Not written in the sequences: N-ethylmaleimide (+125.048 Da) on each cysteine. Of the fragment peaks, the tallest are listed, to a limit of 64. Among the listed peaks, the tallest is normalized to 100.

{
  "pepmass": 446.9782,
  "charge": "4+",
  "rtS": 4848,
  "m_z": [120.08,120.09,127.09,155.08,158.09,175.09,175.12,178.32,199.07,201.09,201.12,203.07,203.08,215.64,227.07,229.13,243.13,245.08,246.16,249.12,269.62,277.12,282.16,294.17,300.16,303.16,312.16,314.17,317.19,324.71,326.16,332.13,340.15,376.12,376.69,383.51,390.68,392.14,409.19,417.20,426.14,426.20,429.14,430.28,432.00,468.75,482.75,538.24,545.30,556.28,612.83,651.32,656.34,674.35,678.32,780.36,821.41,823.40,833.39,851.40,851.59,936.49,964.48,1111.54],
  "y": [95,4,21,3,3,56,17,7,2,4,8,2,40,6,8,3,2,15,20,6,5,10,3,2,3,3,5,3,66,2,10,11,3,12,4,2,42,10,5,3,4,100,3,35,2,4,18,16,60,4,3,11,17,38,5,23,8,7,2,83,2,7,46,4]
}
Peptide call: RHDEIEALFEDLAAR [99%]
Modifications: none | Explained intensity: 79% | Bonds covered: 13 of 14 | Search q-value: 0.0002 | Neutral mass: 1783.884 Da | Order not shown by the fragments: R1-H2
Fragment annotation:
imm. F	120.08
y1-NH3	158.09
y1	175.12
internal-EA	201.09
y4++	215.64
internal-DE-H2O	227.07
internal-EI	243.13
internal-DE	245.08
y2	246.16
internal-FE-CO	249.12
b4++	269.62
internal-FE	277.12
b2	294.17
y3-NH3	300.16
y3	317.19
b5++	326.16
b6++	390.68
internal-FED	392.14
b3	409.19
b7-H2O++	417.20
b7++	426.20
y4	430.28
b8++	482.75
b4	538.24
y5	545.30
b9++	556.28
b5	651.32
y6-H2O	656.34
y6	674.35
b11++	678.32
b6	780.36
y7	821.41
a7	823.40
b7-H2O	833.39
b7	851.40
a8	936.49
b8	964.48
b9	1111.54

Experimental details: Organisms in this study: Yarrowia lipolytica and Rhodotorula toruloides. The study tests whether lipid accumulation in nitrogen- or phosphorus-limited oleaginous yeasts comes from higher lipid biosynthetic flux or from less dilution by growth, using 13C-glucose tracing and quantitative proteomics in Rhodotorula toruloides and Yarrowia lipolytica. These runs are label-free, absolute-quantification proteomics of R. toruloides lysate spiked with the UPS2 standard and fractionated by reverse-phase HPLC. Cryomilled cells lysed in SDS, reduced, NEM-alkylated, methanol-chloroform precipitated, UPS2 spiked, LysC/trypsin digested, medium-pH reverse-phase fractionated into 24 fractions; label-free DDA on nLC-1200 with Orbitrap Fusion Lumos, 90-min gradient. Recorded for this sample: strain: IFO0880; material: cells; method: label-free data-dependent acquisition, Orbitrap Fusion Lumos. Enzyme: trypsin. Fragmented using HCD.